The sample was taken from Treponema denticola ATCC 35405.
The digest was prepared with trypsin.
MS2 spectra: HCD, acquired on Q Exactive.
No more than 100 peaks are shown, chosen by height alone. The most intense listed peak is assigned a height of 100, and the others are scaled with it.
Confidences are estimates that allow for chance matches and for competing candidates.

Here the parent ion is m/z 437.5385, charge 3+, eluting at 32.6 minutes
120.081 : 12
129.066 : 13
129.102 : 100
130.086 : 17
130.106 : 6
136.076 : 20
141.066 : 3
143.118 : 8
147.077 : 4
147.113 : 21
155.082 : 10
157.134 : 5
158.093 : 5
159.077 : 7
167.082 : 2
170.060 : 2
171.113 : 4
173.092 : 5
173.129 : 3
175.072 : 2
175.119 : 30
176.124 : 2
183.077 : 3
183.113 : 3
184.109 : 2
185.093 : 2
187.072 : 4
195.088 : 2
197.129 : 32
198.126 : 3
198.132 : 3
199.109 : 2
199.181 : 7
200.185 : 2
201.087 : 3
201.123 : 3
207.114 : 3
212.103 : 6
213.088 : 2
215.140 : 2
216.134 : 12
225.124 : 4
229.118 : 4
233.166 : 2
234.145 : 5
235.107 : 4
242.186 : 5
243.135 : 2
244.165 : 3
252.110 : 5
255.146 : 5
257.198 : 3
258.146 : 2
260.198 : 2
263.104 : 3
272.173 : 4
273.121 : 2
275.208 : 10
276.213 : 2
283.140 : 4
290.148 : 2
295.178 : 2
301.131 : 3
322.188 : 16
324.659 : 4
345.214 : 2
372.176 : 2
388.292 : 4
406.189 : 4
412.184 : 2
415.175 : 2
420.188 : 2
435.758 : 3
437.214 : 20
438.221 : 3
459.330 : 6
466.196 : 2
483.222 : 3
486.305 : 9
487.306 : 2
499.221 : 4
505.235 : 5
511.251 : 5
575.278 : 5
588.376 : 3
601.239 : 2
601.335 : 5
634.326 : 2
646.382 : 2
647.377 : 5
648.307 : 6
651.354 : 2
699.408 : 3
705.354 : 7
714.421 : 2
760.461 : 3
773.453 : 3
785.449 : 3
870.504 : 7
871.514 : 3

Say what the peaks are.
147.11 = y1, 234.15 = y2, 199.11 = y3(2+), 511.25 = y4, 648.31 = y5, 324.66 = y5(2+), 406.19 = y6(2+), 499.22 = y8(2+), 201.09 = b2, 129.10 = y1-H2O, 130.09 = y1-NH3, 216.13 = y2-H2O, 183.08 = b2-H2O, 173.09 = a2, 136.08 = Y immonium, 130.11 = y1-H2O 13C

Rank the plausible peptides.
EALDAYHNYSK
Confidence in the match: secure

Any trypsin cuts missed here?
Missed sites: 0.

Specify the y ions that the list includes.
y1, y2, y3, y4, y5, y6 and y8.

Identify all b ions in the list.
b2.